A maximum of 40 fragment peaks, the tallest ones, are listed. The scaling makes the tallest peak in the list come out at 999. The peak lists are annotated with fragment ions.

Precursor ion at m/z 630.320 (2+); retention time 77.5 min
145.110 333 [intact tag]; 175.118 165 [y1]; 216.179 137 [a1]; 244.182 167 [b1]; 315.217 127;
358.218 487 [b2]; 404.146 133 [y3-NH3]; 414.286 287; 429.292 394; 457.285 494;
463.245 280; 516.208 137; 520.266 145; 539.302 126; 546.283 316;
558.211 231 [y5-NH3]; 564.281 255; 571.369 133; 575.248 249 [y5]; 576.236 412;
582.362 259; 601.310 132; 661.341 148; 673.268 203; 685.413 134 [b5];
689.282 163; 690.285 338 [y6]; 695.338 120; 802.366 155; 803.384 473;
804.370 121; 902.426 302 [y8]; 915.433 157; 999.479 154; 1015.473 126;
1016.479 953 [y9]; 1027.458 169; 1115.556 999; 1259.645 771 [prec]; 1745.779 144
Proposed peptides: {"(+144.10)-VNIVDPGPC(+45.99)R": "moderate, 75%", "(+144.10)-VNVINPGPC(+45.99)R as its M+1 isotope": "very weak, 10%"}

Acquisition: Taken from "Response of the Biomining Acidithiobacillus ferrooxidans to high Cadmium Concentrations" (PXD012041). In terms of species, the sample is from Acidithiobacillus ferrooxidans ATCC 53993. Experimental condition: strain: ATCC 53993; material: cells; itraq mix: control (114), adapted to 100 mM CdSO4 (115), 60 min shock in 75 mM CdSO4 (116). For digestion, trypsin was used. MS used: TripleTOF 5600.